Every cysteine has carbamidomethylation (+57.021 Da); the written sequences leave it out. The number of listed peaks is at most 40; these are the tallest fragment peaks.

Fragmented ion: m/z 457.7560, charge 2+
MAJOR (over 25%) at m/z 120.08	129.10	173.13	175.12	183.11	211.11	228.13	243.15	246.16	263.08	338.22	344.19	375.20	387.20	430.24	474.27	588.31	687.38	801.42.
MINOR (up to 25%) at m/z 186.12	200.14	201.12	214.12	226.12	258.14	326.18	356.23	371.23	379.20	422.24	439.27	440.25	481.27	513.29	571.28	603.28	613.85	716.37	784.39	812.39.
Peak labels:
175.12,y1
246.16,y2
375.20,y3
474.27,y4
588.31,y5
687.38,y6
344.19,y6²⁺
801.42,y7
228.13,b2
571.28,y5-NH3
784.39,y7-NH3
211.11,b2-NH3
200.14,a2
186.12,internal NV-CO
214.12,internal NV
Best match: LNVNVEAR
Certainty: 99%
Mods: none | Chemical formula: C38H67N13O13 | Calculated mass: 913.4981 Da | Share of listed intensity explained: 50% | Bonds covered: 7 of 7 | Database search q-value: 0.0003 | Protein match: Sulfhydryl oxidase (qsox1, A0A8C4HSY1) | Organism: Dicentrarchus labrax

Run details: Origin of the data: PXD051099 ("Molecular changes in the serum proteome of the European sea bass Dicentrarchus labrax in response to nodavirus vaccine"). Sampled organism(s): Dicentrarchus labrax. Experimental condition: material: blood serum. Proteolytic enzyme: trypsin. These spectra were measured on Orbitrap Exploris 480.